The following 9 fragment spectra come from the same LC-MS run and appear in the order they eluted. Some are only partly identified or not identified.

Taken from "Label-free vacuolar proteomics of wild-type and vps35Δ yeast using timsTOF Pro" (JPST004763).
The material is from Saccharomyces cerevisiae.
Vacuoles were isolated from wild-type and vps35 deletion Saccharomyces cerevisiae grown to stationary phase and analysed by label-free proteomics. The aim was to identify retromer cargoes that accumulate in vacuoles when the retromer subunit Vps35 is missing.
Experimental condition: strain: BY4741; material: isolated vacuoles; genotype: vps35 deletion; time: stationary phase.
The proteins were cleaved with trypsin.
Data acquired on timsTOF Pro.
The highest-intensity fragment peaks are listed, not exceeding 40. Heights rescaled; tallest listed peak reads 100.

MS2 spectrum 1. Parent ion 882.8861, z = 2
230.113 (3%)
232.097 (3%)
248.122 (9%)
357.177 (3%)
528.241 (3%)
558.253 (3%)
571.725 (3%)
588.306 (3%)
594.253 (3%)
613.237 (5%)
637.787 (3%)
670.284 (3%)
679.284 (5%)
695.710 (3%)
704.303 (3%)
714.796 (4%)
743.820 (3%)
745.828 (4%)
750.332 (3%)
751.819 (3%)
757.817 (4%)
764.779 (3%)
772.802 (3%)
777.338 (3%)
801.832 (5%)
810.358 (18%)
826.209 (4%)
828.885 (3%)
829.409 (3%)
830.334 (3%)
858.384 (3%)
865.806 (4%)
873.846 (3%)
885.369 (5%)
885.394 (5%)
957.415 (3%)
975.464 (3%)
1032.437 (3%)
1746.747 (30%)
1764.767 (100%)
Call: unassigned

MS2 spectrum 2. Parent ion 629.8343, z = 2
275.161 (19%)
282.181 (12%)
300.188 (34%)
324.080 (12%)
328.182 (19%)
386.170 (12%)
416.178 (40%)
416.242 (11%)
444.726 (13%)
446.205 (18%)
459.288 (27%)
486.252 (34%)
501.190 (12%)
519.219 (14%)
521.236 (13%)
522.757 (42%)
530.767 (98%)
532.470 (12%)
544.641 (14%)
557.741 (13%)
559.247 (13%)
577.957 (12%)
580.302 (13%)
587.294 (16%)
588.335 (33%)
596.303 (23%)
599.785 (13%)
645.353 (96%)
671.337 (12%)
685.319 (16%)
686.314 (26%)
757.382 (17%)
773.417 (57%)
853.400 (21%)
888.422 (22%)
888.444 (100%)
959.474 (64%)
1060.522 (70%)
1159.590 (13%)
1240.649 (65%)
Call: no reliable match

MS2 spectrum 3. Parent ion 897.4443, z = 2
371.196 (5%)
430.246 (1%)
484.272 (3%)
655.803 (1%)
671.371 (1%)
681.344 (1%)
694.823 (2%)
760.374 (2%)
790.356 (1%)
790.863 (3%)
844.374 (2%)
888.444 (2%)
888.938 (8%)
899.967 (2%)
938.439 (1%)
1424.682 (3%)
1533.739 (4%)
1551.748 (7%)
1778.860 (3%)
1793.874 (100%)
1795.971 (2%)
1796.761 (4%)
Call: unidentified

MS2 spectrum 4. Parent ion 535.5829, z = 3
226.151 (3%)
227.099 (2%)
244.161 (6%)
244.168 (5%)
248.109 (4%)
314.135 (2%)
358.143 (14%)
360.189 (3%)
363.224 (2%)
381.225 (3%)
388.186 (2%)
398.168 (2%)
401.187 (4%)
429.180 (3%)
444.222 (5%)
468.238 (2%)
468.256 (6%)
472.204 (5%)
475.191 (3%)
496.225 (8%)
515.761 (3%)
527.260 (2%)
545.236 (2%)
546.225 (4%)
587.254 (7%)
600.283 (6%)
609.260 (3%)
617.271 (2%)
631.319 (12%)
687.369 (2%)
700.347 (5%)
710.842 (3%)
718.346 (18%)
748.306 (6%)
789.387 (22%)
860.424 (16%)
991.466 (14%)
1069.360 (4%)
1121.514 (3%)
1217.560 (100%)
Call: unidentified

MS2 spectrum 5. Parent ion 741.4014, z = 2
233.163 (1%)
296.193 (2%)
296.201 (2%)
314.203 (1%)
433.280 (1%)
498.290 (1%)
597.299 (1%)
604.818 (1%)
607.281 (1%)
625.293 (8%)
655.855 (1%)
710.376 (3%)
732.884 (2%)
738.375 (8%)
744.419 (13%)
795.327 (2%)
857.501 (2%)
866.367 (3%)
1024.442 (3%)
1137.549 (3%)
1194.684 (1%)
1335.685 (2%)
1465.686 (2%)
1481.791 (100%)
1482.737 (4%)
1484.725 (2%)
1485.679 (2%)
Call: no reliable match

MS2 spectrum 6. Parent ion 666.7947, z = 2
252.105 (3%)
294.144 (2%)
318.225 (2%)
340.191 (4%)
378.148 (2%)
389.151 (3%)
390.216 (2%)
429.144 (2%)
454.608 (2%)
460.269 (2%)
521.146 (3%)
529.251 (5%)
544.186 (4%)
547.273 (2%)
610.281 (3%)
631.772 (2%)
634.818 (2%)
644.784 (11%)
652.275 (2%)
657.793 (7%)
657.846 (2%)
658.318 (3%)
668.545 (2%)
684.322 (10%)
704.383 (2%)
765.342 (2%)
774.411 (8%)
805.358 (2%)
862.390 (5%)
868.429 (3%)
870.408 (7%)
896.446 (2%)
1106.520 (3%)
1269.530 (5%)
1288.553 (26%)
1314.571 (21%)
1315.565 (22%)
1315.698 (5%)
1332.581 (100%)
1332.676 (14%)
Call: unidentified

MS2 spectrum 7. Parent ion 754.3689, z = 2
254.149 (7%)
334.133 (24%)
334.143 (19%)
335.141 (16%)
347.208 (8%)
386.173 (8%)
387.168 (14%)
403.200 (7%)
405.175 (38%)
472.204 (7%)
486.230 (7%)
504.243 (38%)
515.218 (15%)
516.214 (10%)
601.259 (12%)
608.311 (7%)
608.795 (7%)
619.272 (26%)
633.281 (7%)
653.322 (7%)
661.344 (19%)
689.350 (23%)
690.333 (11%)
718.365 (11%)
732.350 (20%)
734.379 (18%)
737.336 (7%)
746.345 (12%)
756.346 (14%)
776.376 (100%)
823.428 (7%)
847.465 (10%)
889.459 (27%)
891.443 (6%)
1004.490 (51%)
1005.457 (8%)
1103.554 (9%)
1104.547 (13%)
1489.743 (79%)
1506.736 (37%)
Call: no peptide assigned

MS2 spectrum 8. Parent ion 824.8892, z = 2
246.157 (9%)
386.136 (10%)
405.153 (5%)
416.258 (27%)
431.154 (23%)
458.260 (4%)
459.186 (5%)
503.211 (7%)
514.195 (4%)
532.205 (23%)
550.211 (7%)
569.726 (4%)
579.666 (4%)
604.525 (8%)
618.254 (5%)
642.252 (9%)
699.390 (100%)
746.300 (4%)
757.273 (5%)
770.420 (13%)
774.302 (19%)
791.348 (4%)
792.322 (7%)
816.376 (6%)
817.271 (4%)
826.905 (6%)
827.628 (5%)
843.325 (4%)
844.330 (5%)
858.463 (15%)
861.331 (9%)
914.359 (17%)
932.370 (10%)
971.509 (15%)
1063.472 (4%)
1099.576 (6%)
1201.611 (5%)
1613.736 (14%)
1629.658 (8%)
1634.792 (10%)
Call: none found

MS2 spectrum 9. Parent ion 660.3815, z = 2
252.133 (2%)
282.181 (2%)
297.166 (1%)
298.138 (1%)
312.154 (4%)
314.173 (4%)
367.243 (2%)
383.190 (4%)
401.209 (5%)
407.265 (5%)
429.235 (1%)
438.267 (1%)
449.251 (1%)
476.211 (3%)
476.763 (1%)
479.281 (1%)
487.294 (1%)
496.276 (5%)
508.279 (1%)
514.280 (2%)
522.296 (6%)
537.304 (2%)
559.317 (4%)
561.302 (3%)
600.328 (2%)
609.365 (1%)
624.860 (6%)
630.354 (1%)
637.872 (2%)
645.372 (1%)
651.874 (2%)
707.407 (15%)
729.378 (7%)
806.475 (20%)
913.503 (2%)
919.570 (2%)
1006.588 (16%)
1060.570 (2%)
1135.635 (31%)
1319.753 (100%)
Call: unknown